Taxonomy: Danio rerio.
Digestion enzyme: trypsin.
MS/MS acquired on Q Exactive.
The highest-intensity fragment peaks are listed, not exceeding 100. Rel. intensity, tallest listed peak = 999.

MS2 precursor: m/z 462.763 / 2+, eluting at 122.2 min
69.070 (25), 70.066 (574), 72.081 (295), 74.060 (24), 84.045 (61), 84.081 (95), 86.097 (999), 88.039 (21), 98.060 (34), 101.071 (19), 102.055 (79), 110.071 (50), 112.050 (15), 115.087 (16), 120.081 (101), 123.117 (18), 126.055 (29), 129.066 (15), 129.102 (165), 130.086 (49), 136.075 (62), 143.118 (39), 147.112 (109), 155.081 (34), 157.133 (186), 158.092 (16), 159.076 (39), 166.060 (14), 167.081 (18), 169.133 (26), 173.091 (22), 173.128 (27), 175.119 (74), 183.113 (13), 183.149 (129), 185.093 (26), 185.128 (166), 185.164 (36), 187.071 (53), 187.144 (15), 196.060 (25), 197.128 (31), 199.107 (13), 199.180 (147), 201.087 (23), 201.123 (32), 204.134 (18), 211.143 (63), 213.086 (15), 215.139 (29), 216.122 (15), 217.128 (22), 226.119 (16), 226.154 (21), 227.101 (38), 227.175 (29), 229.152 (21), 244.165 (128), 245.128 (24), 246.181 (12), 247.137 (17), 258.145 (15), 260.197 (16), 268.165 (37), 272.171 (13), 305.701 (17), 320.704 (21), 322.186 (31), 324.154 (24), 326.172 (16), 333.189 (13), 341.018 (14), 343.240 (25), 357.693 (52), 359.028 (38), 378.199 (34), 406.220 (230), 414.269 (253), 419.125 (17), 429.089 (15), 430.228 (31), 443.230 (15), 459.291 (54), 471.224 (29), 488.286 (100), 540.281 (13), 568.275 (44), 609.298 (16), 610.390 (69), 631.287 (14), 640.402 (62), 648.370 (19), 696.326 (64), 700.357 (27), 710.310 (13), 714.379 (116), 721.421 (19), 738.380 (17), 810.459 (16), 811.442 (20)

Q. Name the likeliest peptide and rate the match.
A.
1) IPPEPFPK: fairly high

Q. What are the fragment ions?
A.
147.112  y_1
244.165  y_2
488.286  y_4
714.379  y_6
357.693  y_6^2+
406.220  y_7^2+
211.143  b_2
129.102  y_1-18
130.086  y_1-17
226.154  y_2-18
183.149  a_2
199.107  int(PE-28)
227.101  int(PE)
245.128  int(PF)
324.154  int(PPE)
471.224  int(PEPF)
568.275  int(PPEPF)
70.066  immonium P
84.045  immonium E-18
84.081  immonium K-17
86.097  immonium L/I
102.055  immonium E
120.081  immonium F

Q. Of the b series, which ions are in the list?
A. b2.

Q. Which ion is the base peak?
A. Ion immonium L/I is the peak at m/z 86.097: the immonium ion of leucine or isoleucine.

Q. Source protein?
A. Beta-taxilin isoform X1 (txlnba, A0AC58I5Y7), residues 579 to 586.

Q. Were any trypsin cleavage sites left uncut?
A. The peptide contains none.